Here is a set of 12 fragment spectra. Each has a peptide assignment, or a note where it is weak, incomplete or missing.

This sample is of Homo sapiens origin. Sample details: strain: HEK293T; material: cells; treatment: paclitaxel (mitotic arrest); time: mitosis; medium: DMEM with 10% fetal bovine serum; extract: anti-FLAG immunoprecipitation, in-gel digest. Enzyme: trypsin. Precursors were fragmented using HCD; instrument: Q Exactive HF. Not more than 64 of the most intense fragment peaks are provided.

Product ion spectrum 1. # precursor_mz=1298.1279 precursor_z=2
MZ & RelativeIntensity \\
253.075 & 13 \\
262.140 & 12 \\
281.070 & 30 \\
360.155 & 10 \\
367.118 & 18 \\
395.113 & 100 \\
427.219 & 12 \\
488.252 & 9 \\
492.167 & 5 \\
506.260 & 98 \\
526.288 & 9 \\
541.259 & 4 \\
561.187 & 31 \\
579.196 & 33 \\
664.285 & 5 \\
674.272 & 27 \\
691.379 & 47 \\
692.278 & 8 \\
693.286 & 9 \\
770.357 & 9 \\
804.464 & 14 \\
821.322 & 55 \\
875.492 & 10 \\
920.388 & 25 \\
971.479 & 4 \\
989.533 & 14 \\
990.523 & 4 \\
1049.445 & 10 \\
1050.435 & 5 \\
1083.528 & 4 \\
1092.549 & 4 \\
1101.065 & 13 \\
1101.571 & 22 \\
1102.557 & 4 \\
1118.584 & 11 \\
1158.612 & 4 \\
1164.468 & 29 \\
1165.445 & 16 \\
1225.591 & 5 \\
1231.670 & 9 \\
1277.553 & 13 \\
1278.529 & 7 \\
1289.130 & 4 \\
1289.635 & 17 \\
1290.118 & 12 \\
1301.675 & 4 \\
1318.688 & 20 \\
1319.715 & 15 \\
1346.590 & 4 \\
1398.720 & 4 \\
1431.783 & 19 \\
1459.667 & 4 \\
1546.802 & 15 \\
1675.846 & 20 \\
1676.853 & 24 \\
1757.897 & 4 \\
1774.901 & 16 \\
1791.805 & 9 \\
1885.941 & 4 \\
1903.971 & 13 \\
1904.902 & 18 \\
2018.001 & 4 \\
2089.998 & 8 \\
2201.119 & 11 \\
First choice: C[+39.9949]HNPSLEVEDLSLENAIGKPFDK
Chance of being right: 75%
Runners-up: something unlisted, probability 25%
Annotated peaks:
253.075: a2
262.140: y2
281.070: b2
360.155: int. PFD
367.118: a3
395.113: b3
427.219: int. PSLE
488.252: y4-18
492.167: b4
506.260: y4
526.288: int. PSLEV
561.187: b5-18
579.196: b5
664.285: a6
674.272: b6-18
691.379: y6
692.278: b6
804.464: y7
821.322: b7
875.492: y8
920.388: b8
989.533: y9
1049.445: b9
1092.549: y20-17^2+
1101.065: y20^2+
1101.571: y10-17
1118.584: y10
1164.468: b10
1231.670: y11
1277.553: b11
1289.130: p-18^2+
1289.635: p-17^2+
1301.675: y12-17
1318.688: y12
1346.590: b12-18
1431.783: y13
1459.667: b13-18
1546.802: y14
1675.846: y15
1676.853: y15 isotope
1757.897: y16-17
1774.901: y16
1791.805: b16
1885.941: y17-18
1903.971: y17
1904.902: b17
2089.998: b19
2201.119: y20

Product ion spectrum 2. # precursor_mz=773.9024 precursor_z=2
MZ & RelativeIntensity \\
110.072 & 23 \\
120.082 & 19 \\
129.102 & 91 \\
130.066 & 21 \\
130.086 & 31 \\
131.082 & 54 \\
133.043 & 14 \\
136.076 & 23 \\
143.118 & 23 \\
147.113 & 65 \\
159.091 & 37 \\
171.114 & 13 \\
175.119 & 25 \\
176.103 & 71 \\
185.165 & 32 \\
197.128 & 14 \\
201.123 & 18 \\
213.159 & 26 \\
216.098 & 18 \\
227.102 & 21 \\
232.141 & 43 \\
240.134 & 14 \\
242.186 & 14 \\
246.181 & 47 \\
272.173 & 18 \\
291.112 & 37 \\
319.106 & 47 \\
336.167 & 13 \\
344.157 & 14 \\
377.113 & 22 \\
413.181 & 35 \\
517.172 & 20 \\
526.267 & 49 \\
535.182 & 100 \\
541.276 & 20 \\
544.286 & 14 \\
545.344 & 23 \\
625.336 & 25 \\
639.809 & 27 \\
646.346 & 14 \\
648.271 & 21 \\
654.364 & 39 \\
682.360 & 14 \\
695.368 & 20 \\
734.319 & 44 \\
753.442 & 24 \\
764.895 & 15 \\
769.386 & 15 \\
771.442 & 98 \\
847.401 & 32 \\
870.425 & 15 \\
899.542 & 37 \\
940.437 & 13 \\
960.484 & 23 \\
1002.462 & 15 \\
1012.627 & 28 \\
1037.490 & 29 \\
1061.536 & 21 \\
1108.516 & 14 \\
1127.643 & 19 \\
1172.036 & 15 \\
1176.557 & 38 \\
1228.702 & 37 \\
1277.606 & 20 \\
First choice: [+57.0215]-TC[+57.0215]TDIKPEWLVK
Chance of being right: 85%
Runners-up: something unlisted, probability 15%
Annotated peaks:
129.102: y1-18
130.086: y1-17
131.082: a1
133.043: immonium C(cam)
147.113: y1
159.091: immonium W
185.165: int. LV-28
213.159: int. LV
227.102: int. PE
242.186: int. IK
246.181: y2
291.112: a2
319.106: b2
377.113: int. C[+57.0215]TD
413.181: int. PEW
517.172: b4-18
526.267: int. PEWL
535.182: b4
541.276: int. KPEW
545.344: y4
625.336: int. PEWLV
648.271: b5
753.442: y6-18
764.895: p-18^2+
771.442: y6
899.542: y7
1002.462: b8
1012.627: y8
1127.643: y9
1228.702: y10

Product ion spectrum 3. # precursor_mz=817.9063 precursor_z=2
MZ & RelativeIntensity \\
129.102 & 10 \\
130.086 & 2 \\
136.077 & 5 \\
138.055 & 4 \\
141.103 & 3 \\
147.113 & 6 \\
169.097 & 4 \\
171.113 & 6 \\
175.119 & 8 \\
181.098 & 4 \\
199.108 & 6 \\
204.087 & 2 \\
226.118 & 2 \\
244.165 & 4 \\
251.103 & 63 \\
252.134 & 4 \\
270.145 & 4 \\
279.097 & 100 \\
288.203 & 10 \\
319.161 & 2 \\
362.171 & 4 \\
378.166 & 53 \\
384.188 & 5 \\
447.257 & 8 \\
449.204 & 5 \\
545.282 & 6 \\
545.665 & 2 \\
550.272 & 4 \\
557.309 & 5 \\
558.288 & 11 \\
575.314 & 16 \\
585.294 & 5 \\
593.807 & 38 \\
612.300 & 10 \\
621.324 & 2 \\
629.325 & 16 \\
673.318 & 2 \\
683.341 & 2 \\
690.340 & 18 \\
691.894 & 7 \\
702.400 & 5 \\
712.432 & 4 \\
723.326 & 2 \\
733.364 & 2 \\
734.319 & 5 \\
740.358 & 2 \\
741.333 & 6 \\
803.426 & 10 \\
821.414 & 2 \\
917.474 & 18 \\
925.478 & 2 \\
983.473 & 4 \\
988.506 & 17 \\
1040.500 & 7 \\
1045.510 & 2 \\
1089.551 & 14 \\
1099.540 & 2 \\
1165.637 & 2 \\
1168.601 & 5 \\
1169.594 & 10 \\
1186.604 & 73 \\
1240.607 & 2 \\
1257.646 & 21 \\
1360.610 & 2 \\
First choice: DYVAPTANLDQKD[+57.0215]K
Chance of being right: 65%
Runners-up: DYVAPTANLDQK[+57.0215]DK, probability 10%; something unlisted, probability 25%
Annotated peaks for the first candidate:
129.102: y1-18
130.086: y1-17
136.077: immonium Y
141.103: int. AP-28
147.113: y1
169.097: int. AP
171.113: int. VA
181.098: int. PT-18
199.108: int. PT
251.103: a2
252.134: int. APT-18
270.145: int. APT
279.097: b2
319.161: y2
378.166: b3
384.188: int. PTAN
447.257: y3
449.204: b4
545.282: y9^2+
557.309: y4-18
558.288: y4-17
575.314: y4
585.294: y10-17^2+
593.807: y10^2+
612.300: int. PTANLD
629.325: y11^2+
673.318: y5-17
690.340: y5
803.426: y6
917.474: y7
988.506: y8
1089.551: y9
1168.601: y10-18
1186.604: y10
1240.607: y11-17
1257.646: y11

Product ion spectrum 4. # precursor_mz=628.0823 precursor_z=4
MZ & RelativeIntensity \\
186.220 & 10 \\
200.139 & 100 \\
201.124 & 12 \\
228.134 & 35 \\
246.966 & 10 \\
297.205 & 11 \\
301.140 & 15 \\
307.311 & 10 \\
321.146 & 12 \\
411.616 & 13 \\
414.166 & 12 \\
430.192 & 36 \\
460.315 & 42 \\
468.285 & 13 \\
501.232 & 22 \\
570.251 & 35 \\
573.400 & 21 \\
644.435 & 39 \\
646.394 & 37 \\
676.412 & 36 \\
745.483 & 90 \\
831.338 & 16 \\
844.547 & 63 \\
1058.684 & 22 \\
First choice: [+57.0215]-AVSDASAGDYGSAIETLVTAISLIK
Chance of being right: 40%
Runners-up: something unlisted, probability 60%
Annotated peaks:
200.139: a2
201.124: int. VT
228.134: b2
430.192: b4
460.315: y4
501.232: b5
570.251: b6-18
573.400: y5
644.435: y6
745.483: y7
831.338: b9
844.547: y8
1058.684: y10

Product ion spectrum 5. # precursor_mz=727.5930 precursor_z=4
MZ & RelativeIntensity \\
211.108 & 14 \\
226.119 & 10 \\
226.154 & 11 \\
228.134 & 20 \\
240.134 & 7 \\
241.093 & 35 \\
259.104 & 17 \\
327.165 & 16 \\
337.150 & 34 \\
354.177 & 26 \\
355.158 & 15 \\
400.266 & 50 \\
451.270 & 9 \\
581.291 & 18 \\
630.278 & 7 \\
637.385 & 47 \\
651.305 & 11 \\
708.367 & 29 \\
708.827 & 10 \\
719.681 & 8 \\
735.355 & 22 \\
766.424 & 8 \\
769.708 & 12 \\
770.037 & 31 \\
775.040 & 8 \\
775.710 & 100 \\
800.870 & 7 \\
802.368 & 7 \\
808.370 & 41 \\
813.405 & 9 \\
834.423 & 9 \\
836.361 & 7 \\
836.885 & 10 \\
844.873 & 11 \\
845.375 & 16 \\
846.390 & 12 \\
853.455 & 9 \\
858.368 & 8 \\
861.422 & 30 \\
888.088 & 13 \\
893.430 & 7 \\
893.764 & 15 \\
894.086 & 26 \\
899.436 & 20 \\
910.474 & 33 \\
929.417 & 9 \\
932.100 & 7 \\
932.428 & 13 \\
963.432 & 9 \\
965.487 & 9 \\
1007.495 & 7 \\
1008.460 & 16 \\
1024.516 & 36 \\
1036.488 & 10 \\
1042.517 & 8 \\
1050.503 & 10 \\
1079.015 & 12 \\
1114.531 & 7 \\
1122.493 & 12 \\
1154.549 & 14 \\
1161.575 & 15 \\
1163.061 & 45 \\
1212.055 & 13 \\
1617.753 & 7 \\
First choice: INGSIPAGPKQEPC[+57.0215]AQHNGSEPAS[+79.9663]PKR
Chance of being right: 98%
Annotated peaks:
211.108: b2-17
226.119: int. PAG
226.154: int. PK
228.134: b2
241.093: int. NGS-18
259.104: int. NGS
354.177: b4-18
355.158: b4-17
400.266: y3
451.270: int. PAGPK
581.291: y11-98^2+
630.278: y11^2+
637.385: y6-98
735.355: y6
766.424: y7-98
808.370: y22^3+
846.390: y7-18
853.455: y8-98
858.368: y15^2+
893.430: b17^2+
894.086: y25^3+
910.474: y9-98
932.100: y26^3+
932.428: y26^3+ isotope
1008.460: y9
1024.516: y10-98
1050.503: y19-98^2+
1079.015: y20-98^2+
1114.531: y21-98^2+
1122.493: y10
1161.575: y11-98
1163.061: y22-98^2+
1212.055: y22^2+
1617.753: y15-98

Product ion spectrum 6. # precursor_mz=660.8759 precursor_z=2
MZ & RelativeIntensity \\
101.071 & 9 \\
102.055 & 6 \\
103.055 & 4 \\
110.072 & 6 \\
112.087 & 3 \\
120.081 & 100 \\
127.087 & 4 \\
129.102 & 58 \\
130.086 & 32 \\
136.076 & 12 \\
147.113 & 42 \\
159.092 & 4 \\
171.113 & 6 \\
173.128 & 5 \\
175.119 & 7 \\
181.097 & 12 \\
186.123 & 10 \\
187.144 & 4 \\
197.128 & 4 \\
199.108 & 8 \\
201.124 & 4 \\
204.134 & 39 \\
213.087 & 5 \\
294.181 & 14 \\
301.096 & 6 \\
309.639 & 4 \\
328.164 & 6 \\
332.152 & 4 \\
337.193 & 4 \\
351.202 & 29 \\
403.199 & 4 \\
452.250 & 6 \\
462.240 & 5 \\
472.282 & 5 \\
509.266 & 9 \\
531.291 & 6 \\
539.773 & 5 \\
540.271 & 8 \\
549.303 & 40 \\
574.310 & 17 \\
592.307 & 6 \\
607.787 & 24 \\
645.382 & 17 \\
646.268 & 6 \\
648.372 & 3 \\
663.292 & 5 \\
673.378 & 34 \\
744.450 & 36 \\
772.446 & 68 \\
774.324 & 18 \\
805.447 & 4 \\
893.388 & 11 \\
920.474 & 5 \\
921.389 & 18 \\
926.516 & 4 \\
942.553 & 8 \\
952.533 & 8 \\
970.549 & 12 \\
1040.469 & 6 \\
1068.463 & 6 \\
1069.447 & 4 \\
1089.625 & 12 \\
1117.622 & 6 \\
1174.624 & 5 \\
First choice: [+57.0215]-RFVNVVPTFGK
Chance of being right: 50%
Runners-up: something unlisted, probability 50%
Annotated peaks:
112.087: immonium R-17
120.081: immonium F
129.102: y1-18
130.086: y1-17
147.113: y1
171.113: int. PT-28
181.097: int. PT-18
186.123: y2-18
197.128: int. VP
199.108: int. PT
204.134: y2
337.193: b5^2+
351.202: y3
403.199: int. PTFG
452.250: y4
531.291: y5-18
549.303: y5
574.310: b4
645.382: a5
648.372: y6
673.378: b5
744.450: a6
772.446: b6
942.553: a8
952.533: b8-18
970.549: b8
1089.625: a9
1117.622: b9

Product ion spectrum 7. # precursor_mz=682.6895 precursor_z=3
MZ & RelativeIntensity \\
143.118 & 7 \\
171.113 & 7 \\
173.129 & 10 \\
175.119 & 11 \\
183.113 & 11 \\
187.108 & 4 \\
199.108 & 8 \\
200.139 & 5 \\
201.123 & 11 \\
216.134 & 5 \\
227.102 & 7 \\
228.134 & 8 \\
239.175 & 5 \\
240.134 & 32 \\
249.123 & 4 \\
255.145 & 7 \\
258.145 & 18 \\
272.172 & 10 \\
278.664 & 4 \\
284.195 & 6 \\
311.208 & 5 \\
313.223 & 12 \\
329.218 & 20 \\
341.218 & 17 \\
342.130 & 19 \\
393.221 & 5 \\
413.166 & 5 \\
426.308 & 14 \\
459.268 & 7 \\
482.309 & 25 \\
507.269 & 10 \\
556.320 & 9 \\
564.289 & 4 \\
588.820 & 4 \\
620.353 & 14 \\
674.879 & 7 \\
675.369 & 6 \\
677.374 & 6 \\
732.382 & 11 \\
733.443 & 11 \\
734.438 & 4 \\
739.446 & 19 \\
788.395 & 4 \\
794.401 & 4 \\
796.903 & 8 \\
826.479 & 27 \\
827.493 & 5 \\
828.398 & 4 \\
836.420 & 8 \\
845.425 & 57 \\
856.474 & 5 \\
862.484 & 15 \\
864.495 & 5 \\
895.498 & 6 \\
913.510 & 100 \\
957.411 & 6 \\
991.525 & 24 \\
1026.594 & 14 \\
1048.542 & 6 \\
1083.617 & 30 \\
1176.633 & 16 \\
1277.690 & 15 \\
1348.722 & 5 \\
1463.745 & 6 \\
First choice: LSGVPEDATK[+57.0215]EEILNAFR
Chance of being right: 60%
Runners-up: LSGVPEDATKE[+57.0215]EILNAFR, probability 10%; something unlisted, probability 30%
Annotated peaks for the first candidate:
173.129: a2
175.119: y1
183.113: b2-18
201.123: b2
240.134: b3-18
258.145: b3
341.218: int. ILN
342.130: int. PED
393.221: y3
413.166: int. PEDA
507.269: y4
588.820: y9^2+
620.353: y5
732.382: y12^2+
733.443: y6
788.395: y13-17^2+
796.903: y13^2+
836.420: y14-18^2+
845.425: y14^2+
862.484: y7
991.525: y8
1176.633: y9
1277.690: y10
1348.722: y11
1463.745: y12

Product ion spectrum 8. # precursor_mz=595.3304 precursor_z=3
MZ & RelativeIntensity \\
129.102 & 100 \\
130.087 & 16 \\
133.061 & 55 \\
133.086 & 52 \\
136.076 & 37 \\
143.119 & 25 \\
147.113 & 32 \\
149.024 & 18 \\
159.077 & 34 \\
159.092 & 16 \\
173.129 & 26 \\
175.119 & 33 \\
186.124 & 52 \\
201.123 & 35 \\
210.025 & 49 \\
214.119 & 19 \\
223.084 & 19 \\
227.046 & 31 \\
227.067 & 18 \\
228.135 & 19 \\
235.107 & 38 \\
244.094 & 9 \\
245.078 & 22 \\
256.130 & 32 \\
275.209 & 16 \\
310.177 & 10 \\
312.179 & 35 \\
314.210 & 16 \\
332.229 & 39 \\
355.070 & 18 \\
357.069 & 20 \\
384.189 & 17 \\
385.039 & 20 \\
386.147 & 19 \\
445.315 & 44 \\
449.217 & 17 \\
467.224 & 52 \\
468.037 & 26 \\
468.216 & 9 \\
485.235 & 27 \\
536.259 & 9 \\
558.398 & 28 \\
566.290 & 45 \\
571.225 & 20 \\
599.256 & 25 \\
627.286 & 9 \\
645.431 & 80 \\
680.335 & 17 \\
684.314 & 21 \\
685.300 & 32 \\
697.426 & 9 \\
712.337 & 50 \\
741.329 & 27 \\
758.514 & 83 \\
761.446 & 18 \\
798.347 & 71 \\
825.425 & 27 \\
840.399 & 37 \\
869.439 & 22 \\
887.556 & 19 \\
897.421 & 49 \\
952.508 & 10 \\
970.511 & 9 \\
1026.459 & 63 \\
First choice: DFNH[+57.0215]INVELSLLGKK
Chance of being right: 60%
Runners-up: [+57.0215]-DFNHINVELSLLGKK, probability 5%; D[+57.0215]FNHINVELSLLGKK, probability 5%; something unlisted, probability 30%
Annotated peaks for the first candidate:
129.102: y1-18
130.087: y1-17
147.113: y1
235.107: a2
275.209: y2
314.210: y6-18^2+
332.229: y3
445.315: y4
449.217: b7^2+
536.259: int. NH[+57.0215]IN
558.398: y5
571.225: b4
645.431: y6
684.314: b5
758.514: y7
761.446: y13^2+
798.347: b6
887.556: y8
897.421: b7
1026.459: b8

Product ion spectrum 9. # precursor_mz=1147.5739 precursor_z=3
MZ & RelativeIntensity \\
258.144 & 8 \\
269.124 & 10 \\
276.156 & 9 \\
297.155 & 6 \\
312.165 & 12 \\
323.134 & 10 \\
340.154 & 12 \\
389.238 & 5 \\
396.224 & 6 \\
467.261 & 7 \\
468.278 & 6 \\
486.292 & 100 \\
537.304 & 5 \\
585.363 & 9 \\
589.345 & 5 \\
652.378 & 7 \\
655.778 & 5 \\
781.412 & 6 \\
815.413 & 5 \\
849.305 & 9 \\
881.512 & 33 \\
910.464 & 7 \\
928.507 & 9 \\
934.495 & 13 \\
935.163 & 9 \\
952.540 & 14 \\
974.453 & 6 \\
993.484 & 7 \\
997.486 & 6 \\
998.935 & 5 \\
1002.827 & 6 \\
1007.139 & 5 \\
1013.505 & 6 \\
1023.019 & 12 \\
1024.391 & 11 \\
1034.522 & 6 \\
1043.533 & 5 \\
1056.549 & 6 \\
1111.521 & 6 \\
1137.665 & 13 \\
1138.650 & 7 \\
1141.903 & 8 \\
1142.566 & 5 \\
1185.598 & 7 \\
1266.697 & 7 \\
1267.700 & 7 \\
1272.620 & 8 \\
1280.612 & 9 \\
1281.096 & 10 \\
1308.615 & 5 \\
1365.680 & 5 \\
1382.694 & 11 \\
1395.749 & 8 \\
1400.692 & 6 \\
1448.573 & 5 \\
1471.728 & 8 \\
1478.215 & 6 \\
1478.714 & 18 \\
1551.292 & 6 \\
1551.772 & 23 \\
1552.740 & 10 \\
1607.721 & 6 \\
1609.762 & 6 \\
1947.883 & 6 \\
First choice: [+57.0215]-GPGAPGLAHLQESQAGSDTDVEEGKAPQAVPLEK
Chance of being right: 50%
Runners-up: something unlisted, probability 50%
Annotated peaks:
258.144: y2-18
269.124: b3
276.156: y2
297.155: int. APQ
389.238: y3
396.224: int. PQAV
468.278: y4-18
486.292: y4
585.363: y5
589.345: int. PGLAHL
815.413: b9
881.512: y8
928.507: b10
952.540: y9
1056.549: b11
1137.665: y11
1141.903: p-17^3+
1185.598: b12
1266.697: y12
1267.700: y12 isotope
1272.620: b13
1280.612: b26^2+
1382.694: b14-18
1395.749: y13
1400.692: b14
1471.728: b15
1478.215: b30^2+
1478.714: b30^2+ isotope
1551.292: y30^2+

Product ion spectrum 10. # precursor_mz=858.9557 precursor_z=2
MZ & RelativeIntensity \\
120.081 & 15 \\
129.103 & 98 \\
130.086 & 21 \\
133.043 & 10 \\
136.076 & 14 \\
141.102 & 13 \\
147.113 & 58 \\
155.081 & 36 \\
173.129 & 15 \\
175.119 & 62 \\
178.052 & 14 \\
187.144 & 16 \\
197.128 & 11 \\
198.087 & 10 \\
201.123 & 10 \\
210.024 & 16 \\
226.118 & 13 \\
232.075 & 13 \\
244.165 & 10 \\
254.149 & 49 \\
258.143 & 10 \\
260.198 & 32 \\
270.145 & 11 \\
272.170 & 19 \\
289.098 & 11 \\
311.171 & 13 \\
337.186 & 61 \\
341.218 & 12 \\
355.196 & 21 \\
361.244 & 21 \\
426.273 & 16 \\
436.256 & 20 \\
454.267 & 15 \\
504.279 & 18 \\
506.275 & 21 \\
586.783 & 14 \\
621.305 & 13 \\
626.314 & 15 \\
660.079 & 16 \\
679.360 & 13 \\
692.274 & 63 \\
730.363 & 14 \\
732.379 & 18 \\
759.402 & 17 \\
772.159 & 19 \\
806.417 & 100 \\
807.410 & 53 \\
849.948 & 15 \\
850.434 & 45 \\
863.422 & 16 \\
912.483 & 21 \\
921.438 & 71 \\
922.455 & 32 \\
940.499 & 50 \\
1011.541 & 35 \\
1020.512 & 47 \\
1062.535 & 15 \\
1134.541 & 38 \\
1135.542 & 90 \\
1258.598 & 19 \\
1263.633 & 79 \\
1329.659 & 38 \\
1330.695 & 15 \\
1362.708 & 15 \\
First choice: PGVTVKDVN[+0.9840]QQEFVR
Chance of being right: 95%
Annotated peaks:
120.081: immonium F
155.081: b2
173.129: int. VT-28
175.119: y1
201.123: int. VT
254.149: b3
258.143: int. GVT
337.186: b4-18
355.196: b4
426.273: a5
436.256: b5-18
454.267: b5
732.379: y12^2+
806.417: y6
849.948: p-18^2+
850.434: p-17^2+
921.438: y7
1020.512: y8
1135.542: y9
1263.633: y10
1362.708: y11

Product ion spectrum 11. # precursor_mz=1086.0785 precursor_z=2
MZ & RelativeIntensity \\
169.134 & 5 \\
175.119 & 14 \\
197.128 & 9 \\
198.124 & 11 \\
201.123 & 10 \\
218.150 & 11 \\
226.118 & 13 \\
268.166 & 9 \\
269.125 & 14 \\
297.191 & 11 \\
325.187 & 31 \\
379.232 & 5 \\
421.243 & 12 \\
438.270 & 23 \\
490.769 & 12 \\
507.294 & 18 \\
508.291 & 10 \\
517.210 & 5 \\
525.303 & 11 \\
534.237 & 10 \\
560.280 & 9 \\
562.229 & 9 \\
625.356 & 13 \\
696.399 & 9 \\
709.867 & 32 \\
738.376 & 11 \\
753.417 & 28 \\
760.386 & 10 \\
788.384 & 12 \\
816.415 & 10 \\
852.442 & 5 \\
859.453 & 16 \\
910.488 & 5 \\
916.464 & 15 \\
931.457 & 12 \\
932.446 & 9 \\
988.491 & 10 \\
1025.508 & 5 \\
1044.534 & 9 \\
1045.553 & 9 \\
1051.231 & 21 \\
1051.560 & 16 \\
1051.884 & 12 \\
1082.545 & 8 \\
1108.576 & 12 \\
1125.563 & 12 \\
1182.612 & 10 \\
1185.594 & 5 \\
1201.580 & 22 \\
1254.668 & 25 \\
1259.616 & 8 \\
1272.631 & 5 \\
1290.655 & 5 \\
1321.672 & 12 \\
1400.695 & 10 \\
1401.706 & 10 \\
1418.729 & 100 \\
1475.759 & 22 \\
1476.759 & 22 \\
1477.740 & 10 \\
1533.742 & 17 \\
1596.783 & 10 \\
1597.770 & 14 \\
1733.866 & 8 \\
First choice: [+57.0215]-APVLSIDPPVHEVEQGIDAK
Chance of being right: 70%
Runners-up: something unlisted, probability 30%
Annotated peaks:
169.134: int. PV-28
197.128: int. PV
198.124: a2
201.123: y2-17
218.150: y2
226.118: b2
297.191: a3
325.187: b3
438.270: b4
507.294: b5-18
525.303: b5
560.280: int. PPVHE
625.356: int. PVLSID
709.867: y13^2+
753.417: b7
760.386: y7
859.453: y8
988.491: y9
1125.563: y10
1321.672: y12
1401.706: y13-17
1418.729: y13
1533.742: y14
1733.866: y16

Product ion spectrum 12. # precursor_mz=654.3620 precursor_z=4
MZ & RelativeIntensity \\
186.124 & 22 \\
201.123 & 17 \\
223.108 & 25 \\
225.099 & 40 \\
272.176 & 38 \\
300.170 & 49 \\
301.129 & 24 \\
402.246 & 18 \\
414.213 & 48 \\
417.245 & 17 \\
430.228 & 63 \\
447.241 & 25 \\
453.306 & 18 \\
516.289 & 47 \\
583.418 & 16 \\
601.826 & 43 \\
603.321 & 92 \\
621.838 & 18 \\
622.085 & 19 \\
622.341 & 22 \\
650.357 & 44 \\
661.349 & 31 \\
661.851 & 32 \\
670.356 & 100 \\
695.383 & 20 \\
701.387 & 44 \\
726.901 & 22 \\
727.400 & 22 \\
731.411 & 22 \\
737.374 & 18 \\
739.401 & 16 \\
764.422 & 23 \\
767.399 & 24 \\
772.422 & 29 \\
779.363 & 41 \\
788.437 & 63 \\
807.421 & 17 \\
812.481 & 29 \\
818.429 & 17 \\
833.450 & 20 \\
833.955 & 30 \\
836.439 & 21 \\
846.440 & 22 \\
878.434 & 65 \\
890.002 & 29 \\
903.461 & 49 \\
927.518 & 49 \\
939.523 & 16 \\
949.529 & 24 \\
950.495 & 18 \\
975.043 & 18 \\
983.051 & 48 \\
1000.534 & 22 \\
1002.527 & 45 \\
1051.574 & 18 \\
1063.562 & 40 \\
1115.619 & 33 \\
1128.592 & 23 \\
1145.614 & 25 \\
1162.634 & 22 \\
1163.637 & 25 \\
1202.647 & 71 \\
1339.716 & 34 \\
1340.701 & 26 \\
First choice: IWNVHSVLNVLHSLVDK[+57.0215]SNINR
Chance of being right: 65%
Runners-up: IWNVHSVLNVLHSLVD[+57.0215]KSNINR, probability 10%; something unlisted, probability 25%
Annotated peaks for the first candidate:
201.123: int. SL
225.099: int. HS
272.176: a2
300.170: b2
301.129: int. WN
402.246: y3
414.213: b3
447.241: y11^3+
516.289: y4
601.826: y10^2+
603.321: y5
661.349: y11-18^2+
661.851: y11-17^2+
670.356: y11^2+
701.387: y18^3+
726.901: y12^2+
727.400: y12^2+ isotope
737.374: b6
772.422: y20^3+
788.437: y6
818.429: b7-18
833.450: y14^2+
833.955: y14^2+ isotope
836.439: b7
890.002: y15^2+
903.461: y7
939.523: y16^2+
949.529: b8
983.051: y17^2+
1002.527: y8
1051.574: y18^2+
1063.562: b9
1115.619: y9
1145.614: b10-17
1162.634: b10
1163.637: b20^2+
1202.647: y10
1339.716: y11